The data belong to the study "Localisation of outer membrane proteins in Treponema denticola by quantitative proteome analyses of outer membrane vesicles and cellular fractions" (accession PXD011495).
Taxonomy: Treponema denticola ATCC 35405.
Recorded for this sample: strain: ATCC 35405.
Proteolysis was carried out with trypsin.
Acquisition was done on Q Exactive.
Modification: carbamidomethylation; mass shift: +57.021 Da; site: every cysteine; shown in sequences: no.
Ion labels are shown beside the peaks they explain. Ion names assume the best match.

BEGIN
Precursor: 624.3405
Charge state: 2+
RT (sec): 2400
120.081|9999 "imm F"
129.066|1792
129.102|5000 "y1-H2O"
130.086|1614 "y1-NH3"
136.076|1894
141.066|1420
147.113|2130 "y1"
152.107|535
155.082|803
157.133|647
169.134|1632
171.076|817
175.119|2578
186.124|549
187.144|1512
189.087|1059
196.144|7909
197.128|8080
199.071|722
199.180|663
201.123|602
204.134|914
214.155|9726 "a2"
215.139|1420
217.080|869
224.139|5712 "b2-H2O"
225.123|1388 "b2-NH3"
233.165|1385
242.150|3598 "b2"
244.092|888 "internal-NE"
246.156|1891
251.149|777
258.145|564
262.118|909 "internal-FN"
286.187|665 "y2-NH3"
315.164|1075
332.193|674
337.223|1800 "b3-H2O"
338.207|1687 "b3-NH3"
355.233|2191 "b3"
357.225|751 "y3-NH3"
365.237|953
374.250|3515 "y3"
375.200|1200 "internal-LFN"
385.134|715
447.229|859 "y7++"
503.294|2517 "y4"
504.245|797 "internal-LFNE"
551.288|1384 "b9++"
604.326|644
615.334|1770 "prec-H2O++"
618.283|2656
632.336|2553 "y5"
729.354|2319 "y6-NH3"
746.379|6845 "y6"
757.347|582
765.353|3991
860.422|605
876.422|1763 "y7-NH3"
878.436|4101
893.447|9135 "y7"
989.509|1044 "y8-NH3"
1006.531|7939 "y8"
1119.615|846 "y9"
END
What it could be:
* QLLFNEEARK - 0.99
Formula: C55H90N16O17 | Precursor mass error: -0.4 ppm | Share of listed intensity explained: 62% | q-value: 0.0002 | Organism: Treponema denticola